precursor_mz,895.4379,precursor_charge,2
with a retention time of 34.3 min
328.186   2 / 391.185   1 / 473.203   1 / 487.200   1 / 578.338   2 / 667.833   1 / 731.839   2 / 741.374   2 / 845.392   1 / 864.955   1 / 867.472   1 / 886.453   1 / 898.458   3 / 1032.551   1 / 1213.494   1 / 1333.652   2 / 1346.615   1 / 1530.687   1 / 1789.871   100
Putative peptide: IDVEEGN[Deamidated]KYYFGNIK (85%); else none of these (15%)
Precursor mass error: +2.4 ppm
Share of listed intensity explained: 87%
Bond coverage: 5 of 14
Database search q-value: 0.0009
Measured neutral mass: 1788.861 Da
Order not fixed by the main ion series: I1-V3, E5-N7, K8-Y10, F11-N13, I14-K15
Fragment annotation: 578.338 [y5], 1032.551 [y8], 1333.652 [y11], 731.839 [y12(2+)], 328.186 [b3], 1530.687 [b13], 1789.871 [parent]

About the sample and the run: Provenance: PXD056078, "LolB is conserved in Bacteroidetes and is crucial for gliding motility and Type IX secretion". Sample organism: Flavobacterium johnsoniae. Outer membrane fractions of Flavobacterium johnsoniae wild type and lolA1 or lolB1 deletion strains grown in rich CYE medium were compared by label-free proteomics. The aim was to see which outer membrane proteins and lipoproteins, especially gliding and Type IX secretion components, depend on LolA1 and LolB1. Proteolysis: trypsin. Data acquired on timsTOF Pro.